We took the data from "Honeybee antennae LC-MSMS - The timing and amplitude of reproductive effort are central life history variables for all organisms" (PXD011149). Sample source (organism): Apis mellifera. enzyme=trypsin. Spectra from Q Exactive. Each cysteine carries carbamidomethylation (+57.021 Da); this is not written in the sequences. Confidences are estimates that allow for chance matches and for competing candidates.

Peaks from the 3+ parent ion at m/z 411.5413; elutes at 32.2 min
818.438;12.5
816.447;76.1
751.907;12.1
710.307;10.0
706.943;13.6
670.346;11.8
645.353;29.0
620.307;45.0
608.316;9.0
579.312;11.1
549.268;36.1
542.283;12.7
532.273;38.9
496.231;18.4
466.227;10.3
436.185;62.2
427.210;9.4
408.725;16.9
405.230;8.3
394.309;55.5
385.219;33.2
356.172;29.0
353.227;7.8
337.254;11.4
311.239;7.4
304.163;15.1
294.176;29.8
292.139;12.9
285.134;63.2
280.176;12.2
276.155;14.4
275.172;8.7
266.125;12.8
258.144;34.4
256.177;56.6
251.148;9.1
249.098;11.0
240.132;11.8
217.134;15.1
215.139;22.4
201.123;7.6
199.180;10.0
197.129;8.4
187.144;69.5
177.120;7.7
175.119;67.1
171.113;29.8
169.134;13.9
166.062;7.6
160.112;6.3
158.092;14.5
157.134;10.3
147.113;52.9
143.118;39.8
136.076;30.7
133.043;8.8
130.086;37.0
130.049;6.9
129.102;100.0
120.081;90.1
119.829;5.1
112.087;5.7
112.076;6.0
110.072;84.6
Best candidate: FHAASVALCEK
Posterior probability: 99%
Modifications: only the fixed ones
Precursor error: +0.1 ppm
Share of listed intensity explained: 42%
Protein match: Uncharacterized protein LOC408421 (408421, A0A7M7RBU2)
Position in protein: 162-172
Organism: Apis mellifera
Explained peaks:
818.438;12.5 (unassigned)
816.447;76.1 (unassigned)
751.907;12.1 (unassigned)
710.307;10.0 (unassigned)
706.943;13.6 (unassigned)
670.346;11.8 (unassigned)
645.353;29.0 (unassigned)
620.307;45.0 (y5)
608.316;9.0 (unassigned)
579.312;11.1 (unassigned)
549.268;36.1 (y4)
542.283;12.7 (unassigned)
532.273;38.9 (unassigned)
496.231;18.4 (b5-H2O)
466.227;10.3 (y9-NH3++)
436.185;62.2 (y3)
427.210;9.4 (b4)
408.725;16.9 (unassigned)
405.230;8.3 (unassigned)
394.309;55.5 (unassigned)
385.219;33.2 (unassigned)
356.172;29.0 (b3)
353.227;7.8 (unassigned)
337.254;11.4 (unassigned)
311.239;7.4 (unassigned)
304.163;15.1 (unassigned)
294.176;29.8 (unassigned)
292.139;12.9 (unassigned)
285.134;63.2 (b2)
280.176;12.2 (unassigned)
276.155;14.4 (y2)
275.172;8.7 (unassigned)
266.125;12.8 (unassigned)
258.144;34.4 (y2-H2O)
256.177;56.6 (unassigned)
251.148;9.1 (unassigned)
249.098;11.0 (unassigned)
240.132;11.8 (unassigned)
217.134;15.1 (unassigned)
215.139;22.4 (unassigned)
201.123;7.6 (unassigned)
199.180;10.0 (unassigned)
197.129;8.4 (unassigned)
187.144;69.5 (unassigned)
177.120;7.7 (unassigned)
175.119;67.1 (unassigned)
171.113;29.8 (unassigned)
169.134;13.9 (unassigned)
166.062;7.6 (unassigned)
160.112;6.3 (unassigned)
158.092;14.5 (unassigned)
157.134;10.3 (unassigned)
147.113;52.9 (y1)
143.118;39.8 (unassigned)
136.076;30.7 (unassigned)
133.043;8.8 (Imm-C(cam))
130.086;37.0 (y1-NH3)
130.049;6.9 (unassigned)
129.102;100.0 (y1-H2O)
120.081;90.1 (Imm-F)
119.829;5.1 (unassigned)
112.087;5.7 (unassigned)
112.076;6.0 (unassigned)
110.072;84.6 (Imm-H)